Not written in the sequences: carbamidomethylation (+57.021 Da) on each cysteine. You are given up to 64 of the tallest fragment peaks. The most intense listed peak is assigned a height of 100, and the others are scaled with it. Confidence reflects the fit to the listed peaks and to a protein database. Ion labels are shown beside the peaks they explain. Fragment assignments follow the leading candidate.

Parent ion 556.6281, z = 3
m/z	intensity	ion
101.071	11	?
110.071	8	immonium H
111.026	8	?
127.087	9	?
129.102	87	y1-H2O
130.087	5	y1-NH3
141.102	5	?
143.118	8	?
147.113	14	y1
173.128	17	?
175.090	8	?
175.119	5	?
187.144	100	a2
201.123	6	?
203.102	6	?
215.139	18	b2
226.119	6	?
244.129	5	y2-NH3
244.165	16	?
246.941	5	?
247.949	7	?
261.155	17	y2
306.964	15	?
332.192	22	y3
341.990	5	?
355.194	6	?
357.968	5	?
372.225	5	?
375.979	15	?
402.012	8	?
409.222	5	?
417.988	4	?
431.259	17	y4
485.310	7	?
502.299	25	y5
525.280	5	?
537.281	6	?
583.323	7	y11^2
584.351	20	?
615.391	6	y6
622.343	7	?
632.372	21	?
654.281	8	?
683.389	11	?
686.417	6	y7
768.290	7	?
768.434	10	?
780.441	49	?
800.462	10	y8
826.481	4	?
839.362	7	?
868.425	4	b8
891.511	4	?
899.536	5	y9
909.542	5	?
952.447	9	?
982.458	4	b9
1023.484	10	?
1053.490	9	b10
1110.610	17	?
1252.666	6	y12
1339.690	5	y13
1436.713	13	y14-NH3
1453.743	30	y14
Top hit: TLNSSHEVNALAVANK [0.99]
Modified residues: none
Molecular formula: C70H118N22O25
Error: -0.8 ppm
Intensity explained: 52%
Bond coverage: 13 of 15
Precursor neutral mass: 1666.862 Da
Residues whose order the peaks leave open: T1-L2, H6-E7

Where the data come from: Digestion of the proteins employed trypsin. The software merged each recognised isotope cluster into one peak at charge 1.